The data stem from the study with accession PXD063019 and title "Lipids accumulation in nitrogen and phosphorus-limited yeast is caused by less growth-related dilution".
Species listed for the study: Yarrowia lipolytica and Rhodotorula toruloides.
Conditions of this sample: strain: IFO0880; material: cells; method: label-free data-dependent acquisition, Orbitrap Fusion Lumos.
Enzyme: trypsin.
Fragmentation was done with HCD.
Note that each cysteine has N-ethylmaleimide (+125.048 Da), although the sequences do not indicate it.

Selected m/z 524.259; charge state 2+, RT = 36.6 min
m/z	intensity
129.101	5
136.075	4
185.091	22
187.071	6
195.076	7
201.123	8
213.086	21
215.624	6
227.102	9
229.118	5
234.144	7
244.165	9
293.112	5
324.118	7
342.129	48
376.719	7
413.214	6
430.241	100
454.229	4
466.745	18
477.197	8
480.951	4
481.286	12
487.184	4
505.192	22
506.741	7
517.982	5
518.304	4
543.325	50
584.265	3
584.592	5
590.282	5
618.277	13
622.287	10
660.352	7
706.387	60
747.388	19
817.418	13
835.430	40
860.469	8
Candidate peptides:
  DPEYLPASR (firm, 99%)
PTMs: none
Formula: C46H70N12O16
Theoretical neutral mass: 1046.5033 Da
Explained intensity: 78%
Cleavages seen: 5 of 8
Residues whose order the peaks leave open: P6-R9
Fragment matches: y4 = 430.24; y6 = 706.39; y5 = 543.33; b3 = 342.13; y7 = 835.43; b4 = 505.19; a2 = 185.09; b2 = 213.09; y8++ = 466.75; b5 = 618.28; y7-H2O = 817.42; internal PE = 227.10; a4 = 477.20; b2-H2O = 195.08; b3-H2O = 324.12; y4-NH3 = 413.21; y4++ = 215.62; a5 = 590.28; internal EY = 293.11; b4-H2O = 487.18; Imm-Y = 136.08